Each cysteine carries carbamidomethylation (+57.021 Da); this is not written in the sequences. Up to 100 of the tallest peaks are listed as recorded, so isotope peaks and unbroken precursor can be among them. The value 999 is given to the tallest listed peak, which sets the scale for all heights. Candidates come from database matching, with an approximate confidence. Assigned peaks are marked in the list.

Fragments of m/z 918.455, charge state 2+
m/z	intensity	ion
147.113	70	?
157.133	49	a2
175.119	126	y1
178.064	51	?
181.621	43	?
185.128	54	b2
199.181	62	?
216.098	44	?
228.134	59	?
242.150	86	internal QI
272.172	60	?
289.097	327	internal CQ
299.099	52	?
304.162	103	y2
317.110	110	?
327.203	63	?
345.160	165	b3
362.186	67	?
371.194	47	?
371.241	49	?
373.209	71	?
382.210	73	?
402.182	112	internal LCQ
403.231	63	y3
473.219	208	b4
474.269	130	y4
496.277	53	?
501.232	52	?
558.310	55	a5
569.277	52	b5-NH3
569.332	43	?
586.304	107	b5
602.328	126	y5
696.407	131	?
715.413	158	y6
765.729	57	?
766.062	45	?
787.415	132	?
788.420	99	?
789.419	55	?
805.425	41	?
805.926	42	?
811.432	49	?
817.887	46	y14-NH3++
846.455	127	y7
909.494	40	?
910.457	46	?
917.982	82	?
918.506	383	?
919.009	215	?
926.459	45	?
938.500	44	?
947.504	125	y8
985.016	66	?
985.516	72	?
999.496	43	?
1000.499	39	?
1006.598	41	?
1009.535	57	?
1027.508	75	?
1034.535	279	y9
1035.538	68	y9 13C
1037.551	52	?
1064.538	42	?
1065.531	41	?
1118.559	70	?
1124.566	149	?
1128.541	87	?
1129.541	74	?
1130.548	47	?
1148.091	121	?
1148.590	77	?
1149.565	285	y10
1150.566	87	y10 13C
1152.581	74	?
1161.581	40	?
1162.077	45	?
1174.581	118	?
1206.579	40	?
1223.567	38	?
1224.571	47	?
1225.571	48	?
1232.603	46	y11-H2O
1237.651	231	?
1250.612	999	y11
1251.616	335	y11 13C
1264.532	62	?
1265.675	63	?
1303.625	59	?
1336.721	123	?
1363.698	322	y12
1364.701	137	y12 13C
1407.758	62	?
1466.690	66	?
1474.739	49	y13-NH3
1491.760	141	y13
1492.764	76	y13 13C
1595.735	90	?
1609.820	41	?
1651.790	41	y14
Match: ALCQITDSTMLQAVER [0.99]
Modifications: only the fixed ones
Molecular formula: C75H130N22O27S2
Matched intensity: 51%
Cleavages seen: 14 of 15
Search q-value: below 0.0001
Protein: Coatomer subunit gamma (Copg1, G3HID3)
Position in protein: 127-142
Taxon: Cricetulus griseus
Order not shown by the fragments: A1-L2
Apparently also in the isolation window: SNDLAVLDASNQISVYK, 2+, precursor 918.97. Ions: 147.113: y1; 317.110: b3; 496.277: y4; 501.232: b5; 938.500: y8; 1009.535: y9; 1124.566: y10; 1237.651: y11; 1336.721: y12; 1407.758: y13

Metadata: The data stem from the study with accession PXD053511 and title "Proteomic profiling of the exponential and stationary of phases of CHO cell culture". The biological material was derived from Cricetulus griseus. Sample conditions: strain: CHO-K1GS (non-antibody producing); material: cell pellet; medium: CD FortiCHO with 4 mM L-glutamine; treatment: cycloheximide before harvest; dose: 100 µg/ml for 5 min; time: 96 h (exponential phase). Proteolytic enzyme: trypsin. Setup: Orbitrap Eclipse, HCD.